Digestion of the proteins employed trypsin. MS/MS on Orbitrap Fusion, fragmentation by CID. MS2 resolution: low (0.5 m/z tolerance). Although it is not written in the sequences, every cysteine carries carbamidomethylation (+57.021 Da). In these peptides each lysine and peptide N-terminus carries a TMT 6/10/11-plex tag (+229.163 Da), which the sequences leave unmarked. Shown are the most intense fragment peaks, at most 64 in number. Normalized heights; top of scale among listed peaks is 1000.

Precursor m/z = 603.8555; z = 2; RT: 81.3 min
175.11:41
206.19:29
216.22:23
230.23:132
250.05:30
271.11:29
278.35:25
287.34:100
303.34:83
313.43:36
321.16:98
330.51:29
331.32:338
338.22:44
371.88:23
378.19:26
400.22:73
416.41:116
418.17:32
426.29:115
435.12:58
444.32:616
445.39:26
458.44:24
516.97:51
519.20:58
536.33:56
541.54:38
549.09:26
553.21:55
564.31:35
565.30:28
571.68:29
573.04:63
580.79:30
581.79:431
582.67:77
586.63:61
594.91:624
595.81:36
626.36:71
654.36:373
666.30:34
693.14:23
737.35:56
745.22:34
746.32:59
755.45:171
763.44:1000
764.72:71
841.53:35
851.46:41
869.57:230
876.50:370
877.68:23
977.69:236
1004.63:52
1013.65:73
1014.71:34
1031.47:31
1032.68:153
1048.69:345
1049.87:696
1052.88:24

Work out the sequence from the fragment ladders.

The 2+ precursor ion, m/z 603.8555, has neutral mass 1205.696 Da.

y fragments, read from the C-terminus, starting with one water and one proton (19.018):
y1 175.11: +156.09 = R
y2 338.22: +163.11 = Y
y4 553.21: +214.99 = a gap that may be N + T, or Q + S (this step gives no order)
y5 666.30: +113.09 = L/I
y6 763.44: +97.14 = P
y7 876.50: +113.06 = L/I
Intact peptide (MH+) less the final y ion: 330.20 = T with the terminal +229.16

The b ions, taken from the N-terminus, build up from a proton (1.007):
b1 331.32: +330.31 = T with the terminal +229.16
b2 444.32: +113.00 = L/I
b4 654.36: +210.04 = a gap that may be L/I + P (this step gives no order)
b5 755.45: +101.09 = T
b6 869.57: +114.12 = N
b7 1032.68: +163.11 = Y
MH+ - H2O - last b ion: 156.01 = R

Peptide matched to the spectrum: TLPITNYR, computed mass 1205.697 Da. Note that the steps do not separate L from I.

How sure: 0.99
Peak assignments: {"763.44": "y6", "594.91": "p-H2O 2+", "444.32": "b2", "654.36": "b4", "876.50": "y7", "331.32": "b1", "869.57": "b6", "755.45": "b5", "1032.68": "b7", "416.41": "a2", "426.29": "b2-H2O", "321.16": "y2-NH3", "303.34": "a1", "746.32": "y6-NH3", "536.33": "y4-NH3", "553.21": "y4", "1004.63": "a7", "338.22": "y2", "175.11": "y1", "851.46": "b6-H2O", "841.53": "a6", "666.30": "y5", "445.39": "b2 isotope", "877.68": "y7 isotope"}